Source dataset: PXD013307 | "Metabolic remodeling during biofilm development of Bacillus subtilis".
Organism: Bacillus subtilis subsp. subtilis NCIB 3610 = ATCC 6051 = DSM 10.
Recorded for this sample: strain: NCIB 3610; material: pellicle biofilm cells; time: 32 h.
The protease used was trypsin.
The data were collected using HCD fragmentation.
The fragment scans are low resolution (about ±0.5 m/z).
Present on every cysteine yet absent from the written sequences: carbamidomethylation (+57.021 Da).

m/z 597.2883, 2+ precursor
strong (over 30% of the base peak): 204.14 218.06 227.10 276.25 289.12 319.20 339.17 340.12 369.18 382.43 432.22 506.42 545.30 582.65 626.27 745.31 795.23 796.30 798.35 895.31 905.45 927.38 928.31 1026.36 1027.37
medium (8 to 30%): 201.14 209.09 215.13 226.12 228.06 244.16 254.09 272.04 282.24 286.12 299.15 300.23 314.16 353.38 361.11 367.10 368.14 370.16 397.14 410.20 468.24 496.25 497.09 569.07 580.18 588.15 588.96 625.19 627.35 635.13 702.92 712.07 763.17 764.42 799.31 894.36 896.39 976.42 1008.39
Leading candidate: CGACSILIDGK
Confidence: high, 99%
Mass error: +3.4 ppm
Cleavages seen: 7 of 10
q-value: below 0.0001
Protein: Probable xanthine dehydrogenase subunit E (pucE, O32143)
Position in protein: 57-67
Neutral mass: 1192.562 Da
Stretches of unproven order: C1-G2, S5-I6, G10-K11
What each peak is: 204.14: y2 | 319.20: y3 | 432.22: y4 | 545.30: y5 | 745.31: y7 | 905.45: y8 | 976.42: y9 | 218.06: b2 | 289.12: b3 | 588.15: p-H2O++